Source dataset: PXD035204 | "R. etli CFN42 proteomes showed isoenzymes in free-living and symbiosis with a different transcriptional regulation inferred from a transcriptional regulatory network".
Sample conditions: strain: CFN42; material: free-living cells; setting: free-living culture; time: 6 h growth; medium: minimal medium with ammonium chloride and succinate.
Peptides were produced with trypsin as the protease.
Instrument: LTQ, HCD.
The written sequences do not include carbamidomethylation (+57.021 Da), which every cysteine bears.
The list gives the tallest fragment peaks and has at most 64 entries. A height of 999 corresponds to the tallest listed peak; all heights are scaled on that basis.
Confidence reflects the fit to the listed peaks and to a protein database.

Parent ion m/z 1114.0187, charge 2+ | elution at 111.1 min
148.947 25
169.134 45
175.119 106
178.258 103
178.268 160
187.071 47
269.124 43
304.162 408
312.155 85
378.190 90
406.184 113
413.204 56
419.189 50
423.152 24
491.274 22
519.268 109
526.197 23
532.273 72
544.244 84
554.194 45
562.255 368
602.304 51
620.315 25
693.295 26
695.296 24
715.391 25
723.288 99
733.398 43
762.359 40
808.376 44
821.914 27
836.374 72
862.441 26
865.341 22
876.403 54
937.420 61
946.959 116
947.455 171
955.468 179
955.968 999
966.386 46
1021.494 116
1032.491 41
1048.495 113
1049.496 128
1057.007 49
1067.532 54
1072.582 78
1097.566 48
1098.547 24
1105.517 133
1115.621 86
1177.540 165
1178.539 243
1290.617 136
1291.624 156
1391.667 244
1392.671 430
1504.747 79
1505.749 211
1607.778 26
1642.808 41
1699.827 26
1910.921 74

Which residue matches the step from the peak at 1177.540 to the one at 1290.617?
Difference 113.077, in line with leucine or isoleucine (L/I) (residue mass 113.084).

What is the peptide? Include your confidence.
* DAMPGGGHLTIETANTELDER, 99%

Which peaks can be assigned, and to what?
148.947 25 ?
169.134 45 ?
175.119 106 y1
178.258 103 ?
178.268 160 ?
187.071 47 b2
269.124 43 int PGGG
304.162 408 y2
312.155 85 ?
378.190 90 ?
406.184 113 int PGGGH
413.204 56 ?
419.189 50 y3
423.152 24 ?
491.274 22 ?
519.268 109 int PGGGHL
526.197 23 ?
532.273 72 y4
544.244 84 ?
554.194 45 ?
562.255 368 ?
602.304 51 ?
620.315 25 ?
693.295 26 ?
695.296 24 a8
715.391 25 ?
723.288 99 b8
733.398 43 ?
762.359 40 y6
808.376 44 a9
821.914 27 ?
836.374 72 b9
862.441 26 ?
865.341 22 ?
876.403 54 y7
937.420 61 b10
946.959 116 y18-NH3++
947.455 171 y18-NH3++ M+1
955.468 179 y18++
955.968 999 ?
966.386 46 ?
1021.494 116 ?
1032.491 41 b11-H2O
1048.495 113 y9
1049.496 128 y9 M+1
1057.007 49 ?
1067.532 54 ?
1072.582 78 ?
1097.566 48 ?
1098.547 24 ?
1105.517 133 ?
1115.621 86 ?
1177.540 165 y10
1178.539 243 ?
1290.617 136 y11
1291.624 156 y11 M+1
1391.667 244 y12
1392.671 430 ?
1504.747 79 y13
1505.749 211 ?
1607.778 26 ?
1642.808 41 ?
1699.827 26 ?
1910.921 74 ?